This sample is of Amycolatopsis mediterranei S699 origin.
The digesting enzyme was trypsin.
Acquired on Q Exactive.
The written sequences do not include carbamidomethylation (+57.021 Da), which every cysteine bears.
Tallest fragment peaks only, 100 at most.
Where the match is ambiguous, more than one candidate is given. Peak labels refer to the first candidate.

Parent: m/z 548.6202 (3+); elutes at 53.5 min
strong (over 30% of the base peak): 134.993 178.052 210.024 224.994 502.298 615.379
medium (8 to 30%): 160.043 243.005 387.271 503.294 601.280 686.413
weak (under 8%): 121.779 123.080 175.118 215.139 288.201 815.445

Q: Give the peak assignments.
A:
175.118	y1
215.139	b2
288.201	y2
387.271	y3
502.298	y4
601.280	b5
615.379	y5
686.413	y6
815.445	y7

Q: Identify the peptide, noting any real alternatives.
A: LTEEQLDEALDVLR (firm)